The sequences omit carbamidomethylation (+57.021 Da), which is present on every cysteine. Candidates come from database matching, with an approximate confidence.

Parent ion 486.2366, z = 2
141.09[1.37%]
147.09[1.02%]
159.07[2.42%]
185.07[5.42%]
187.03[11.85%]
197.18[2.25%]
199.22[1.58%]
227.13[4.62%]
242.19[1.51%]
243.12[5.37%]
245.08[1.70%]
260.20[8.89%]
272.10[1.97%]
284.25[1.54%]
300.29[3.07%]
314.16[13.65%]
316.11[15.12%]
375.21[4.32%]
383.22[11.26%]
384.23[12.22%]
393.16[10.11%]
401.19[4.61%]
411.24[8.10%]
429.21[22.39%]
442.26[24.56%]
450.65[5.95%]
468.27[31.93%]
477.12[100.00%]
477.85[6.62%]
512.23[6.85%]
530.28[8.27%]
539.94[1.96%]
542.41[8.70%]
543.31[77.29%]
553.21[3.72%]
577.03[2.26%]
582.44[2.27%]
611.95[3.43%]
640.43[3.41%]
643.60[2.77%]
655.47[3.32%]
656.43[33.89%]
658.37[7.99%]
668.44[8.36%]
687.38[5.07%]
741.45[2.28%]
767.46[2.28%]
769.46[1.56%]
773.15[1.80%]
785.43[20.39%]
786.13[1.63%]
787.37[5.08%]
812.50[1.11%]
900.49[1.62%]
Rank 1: ADELTQER[+10.0083]
Estimated confidence: firm
Molecular formula: C32[13C]6H64N8[15N]4O17
Monoisotopic mass: 970.4595 Da
Matched intensity: 74%
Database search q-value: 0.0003
From protein: Nucleoid-associated protein NWMN_0443 (NWMN_0443, A6QED3)
Species: Staphylococcus aureus
Measured neutral mass: 970.459 Da
Residues whose order the peaks leave open: none
Peak assignments:
- 159.07: a2
- 185.07: y1
- 187.03: b2
- 314.16: y2
- 316.11: b3
- 384.23: y6-H2O++
- 393.16: y6++
- 401.19: a4
- 411.24: b4-H2O
- 429.21: b4
- 442.26: y3
- 450.65: y7++
- 477.12: precursor-H2O++
- 512.23: b5-H2O
- 530.28: b5
- 543.31: y4
- 640.43: b6-H2O
- 656.43: y5
- 658.37: b6
- 767.46: y6-H2O
- 785.43: y6
- 787.37: b7

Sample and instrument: The sample derives from Staphylococcus aureus subsp. aureus str. Newman. Digested with trypsin. Expect fragment mass errors of up to 0.5 m/z.